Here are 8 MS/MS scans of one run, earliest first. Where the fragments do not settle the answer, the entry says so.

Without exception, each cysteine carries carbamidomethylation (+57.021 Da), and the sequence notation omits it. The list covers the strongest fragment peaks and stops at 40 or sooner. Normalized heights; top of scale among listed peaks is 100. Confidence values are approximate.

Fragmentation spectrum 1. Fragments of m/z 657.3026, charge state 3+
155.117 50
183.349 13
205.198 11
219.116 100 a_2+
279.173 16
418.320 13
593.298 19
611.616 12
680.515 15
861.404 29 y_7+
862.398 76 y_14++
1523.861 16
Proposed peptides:
1. M(+15.99)VNEAEQYKAEDDKQR, probability 60%
2. none of these, probability 40%

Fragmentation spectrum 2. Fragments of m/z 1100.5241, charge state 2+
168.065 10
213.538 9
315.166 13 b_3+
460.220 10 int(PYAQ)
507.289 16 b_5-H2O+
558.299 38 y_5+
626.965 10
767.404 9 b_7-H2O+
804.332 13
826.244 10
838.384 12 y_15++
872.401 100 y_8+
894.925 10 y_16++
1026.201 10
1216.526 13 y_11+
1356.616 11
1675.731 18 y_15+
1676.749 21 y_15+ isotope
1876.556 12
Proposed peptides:
1. VNTPLPYAQQTDPGCPTGQR, probability 90%

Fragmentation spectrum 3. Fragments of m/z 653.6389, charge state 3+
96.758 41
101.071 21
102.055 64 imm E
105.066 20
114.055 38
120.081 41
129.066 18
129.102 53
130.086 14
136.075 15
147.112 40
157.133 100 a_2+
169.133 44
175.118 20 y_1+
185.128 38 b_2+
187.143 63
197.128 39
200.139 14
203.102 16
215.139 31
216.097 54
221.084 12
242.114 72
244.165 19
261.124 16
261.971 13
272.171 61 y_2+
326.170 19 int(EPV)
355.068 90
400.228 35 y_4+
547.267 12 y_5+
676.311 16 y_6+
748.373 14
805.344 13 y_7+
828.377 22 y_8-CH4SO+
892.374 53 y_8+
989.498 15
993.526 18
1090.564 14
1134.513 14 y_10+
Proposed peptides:
1. AIEDAEPVELSEEM(+15.99)GAPR, probability 99%

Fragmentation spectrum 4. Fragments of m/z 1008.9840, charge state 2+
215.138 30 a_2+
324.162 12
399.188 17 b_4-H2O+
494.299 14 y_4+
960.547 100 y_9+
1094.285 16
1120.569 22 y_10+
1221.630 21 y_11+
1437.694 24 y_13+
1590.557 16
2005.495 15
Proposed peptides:
1. EISSYSETCPGLAQYAIK, probability 90%

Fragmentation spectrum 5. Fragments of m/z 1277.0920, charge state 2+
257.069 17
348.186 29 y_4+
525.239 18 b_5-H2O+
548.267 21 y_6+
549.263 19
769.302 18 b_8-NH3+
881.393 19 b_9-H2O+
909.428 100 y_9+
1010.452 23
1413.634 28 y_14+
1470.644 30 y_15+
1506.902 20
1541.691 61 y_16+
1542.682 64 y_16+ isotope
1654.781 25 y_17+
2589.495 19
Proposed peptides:
1. EVANEGDALIAGGMSQTPTYAEGGSK, probability 90%

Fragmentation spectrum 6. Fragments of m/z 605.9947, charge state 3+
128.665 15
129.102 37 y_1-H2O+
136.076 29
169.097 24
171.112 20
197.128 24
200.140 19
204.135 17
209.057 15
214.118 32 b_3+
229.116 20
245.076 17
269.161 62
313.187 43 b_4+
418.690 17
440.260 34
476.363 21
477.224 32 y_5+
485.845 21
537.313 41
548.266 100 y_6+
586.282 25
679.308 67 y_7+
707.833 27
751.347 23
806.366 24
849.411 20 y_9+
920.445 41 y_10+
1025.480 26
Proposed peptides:
1. GGVVVNLASVAGLMAGEGSK, probability 90%

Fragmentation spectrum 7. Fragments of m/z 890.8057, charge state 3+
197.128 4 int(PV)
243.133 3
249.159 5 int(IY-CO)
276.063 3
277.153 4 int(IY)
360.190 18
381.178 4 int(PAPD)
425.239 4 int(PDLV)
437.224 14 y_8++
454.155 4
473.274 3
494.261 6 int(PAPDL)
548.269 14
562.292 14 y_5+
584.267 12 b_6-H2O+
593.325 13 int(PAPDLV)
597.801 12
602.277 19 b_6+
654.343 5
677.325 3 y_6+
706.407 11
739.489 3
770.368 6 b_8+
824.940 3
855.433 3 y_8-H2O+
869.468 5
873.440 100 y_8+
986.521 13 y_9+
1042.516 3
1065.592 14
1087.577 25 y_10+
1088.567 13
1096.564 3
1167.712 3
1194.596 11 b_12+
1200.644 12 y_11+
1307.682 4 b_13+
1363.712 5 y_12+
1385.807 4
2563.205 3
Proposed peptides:
1. QSDTGIPAPDLVIYLTLPVDQATSR, probability 90%

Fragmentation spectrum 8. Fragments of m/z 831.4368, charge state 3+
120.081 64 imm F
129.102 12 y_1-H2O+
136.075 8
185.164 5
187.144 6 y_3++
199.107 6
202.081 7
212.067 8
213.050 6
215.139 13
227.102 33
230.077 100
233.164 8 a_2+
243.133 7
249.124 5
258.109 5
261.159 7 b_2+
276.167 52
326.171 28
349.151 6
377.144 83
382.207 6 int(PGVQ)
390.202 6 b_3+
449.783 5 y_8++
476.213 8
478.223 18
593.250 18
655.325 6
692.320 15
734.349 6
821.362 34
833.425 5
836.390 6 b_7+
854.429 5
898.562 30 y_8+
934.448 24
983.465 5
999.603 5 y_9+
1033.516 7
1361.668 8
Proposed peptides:
1. LFEIM(+15.99)DAPGVQEFTPEIVSLLK, probability 90%

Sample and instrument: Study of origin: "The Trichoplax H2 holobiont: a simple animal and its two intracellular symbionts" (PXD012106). Species of origin: Trichoplax sp. H2. Recorded for this sample: material: whole animals. The proteins had been digested by trypsin. The instrument in this experiment was Q Exactive; ions were fragmented by HCD.